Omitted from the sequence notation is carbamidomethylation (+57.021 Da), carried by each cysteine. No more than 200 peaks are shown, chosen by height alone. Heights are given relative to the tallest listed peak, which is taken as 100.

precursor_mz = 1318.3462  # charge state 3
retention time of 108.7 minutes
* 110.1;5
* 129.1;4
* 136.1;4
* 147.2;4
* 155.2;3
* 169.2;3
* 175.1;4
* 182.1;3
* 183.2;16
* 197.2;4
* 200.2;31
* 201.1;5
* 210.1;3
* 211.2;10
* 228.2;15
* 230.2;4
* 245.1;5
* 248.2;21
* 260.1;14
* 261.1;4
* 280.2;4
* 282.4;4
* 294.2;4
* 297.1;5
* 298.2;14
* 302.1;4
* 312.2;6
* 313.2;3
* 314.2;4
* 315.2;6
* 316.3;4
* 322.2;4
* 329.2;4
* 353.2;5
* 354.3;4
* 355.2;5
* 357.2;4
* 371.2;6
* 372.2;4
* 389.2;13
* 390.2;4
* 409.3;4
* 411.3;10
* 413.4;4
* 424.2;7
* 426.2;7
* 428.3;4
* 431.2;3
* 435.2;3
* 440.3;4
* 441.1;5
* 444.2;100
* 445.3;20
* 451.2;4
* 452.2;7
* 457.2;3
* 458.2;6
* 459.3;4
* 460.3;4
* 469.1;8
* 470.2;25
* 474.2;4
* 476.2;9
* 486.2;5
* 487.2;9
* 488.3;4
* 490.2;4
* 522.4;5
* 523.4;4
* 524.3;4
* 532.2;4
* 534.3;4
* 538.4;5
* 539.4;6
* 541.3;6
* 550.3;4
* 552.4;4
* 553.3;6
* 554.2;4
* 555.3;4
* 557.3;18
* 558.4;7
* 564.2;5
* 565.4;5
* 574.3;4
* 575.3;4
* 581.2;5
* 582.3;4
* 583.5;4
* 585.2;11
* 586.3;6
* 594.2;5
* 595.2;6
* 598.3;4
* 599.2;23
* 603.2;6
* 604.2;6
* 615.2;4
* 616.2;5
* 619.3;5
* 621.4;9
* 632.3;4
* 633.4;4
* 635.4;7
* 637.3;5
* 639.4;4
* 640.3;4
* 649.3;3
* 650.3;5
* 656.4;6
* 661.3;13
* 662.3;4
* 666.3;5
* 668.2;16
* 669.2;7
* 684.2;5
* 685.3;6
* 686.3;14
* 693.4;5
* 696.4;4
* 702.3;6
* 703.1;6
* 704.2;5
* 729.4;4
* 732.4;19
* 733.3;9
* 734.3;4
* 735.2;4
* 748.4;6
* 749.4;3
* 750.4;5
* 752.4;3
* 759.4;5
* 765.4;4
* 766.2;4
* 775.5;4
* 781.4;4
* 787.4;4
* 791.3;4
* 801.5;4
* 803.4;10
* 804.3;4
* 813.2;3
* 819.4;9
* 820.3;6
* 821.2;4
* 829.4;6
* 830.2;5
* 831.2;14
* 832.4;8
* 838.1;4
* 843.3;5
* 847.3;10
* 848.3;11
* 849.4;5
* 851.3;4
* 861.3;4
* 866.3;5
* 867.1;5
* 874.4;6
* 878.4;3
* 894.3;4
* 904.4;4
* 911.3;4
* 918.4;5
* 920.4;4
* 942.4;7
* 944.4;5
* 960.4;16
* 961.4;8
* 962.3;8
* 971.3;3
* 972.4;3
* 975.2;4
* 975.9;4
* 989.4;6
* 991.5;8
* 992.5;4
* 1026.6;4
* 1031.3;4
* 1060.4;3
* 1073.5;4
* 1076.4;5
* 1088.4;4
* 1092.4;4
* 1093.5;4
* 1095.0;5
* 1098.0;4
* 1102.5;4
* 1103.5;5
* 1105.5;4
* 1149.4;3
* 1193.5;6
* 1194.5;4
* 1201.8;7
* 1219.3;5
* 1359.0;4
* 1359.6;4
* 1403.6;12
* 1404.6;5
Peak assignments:
* 444.2 = y4
* 200.2 = a2
* 470.2 = b5-NH3
* 599.2 = b6-NH3
* 248.2 = y2
* 445.3 = y4 isotope
* 732.4 = y21+++
* 557.3 = y5
* 228.2 = b2
* 686.3 = b7-NH3
* 298.2 = b3-NH3
* 1403.6 = y13
* 848.3 = b8-H2O
* 211.2 = b2-NH3
* 487.2 = b5
* 819.4 = y7
* 962.3 = b9-NH3
* 991.5 = y9
* 558.4 = y5 isotope
* 656.4 = y6
* 315.2 = b3
* 110.1 = imm(H)
* 1404.6 = y13 isotope
* 866.3 = b8
* 616.2 = b6
* 849.4 = b8-H2O isotope
* 136.1 = imm(Y)
* 147.2 = y1
* 992.5 = y9 isotope
Best match: QVSGDESYLDAAPLAELHAPAGMILPITTGDYVIPVTK - probable
Modified residues: none
Molecular formula: C178H282N42O57S
Precursor error: -0.3 ppm
Bonds covered: 14 of 37
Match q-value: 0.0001
Precursor neutral mass: 3952.017 Da

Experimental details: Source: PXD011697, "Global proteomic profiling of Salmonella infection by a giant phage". Species of origin: Salmonella phage SPN3US. Conditions of this sample: material: cells; medium: M9CA medium with glucose. The proteins had been digested by trypsin. The experiment used Orbitrap Fusion Lumos as its mass spectrometer. MS2 resolution: low (0.5 m/z tolerance).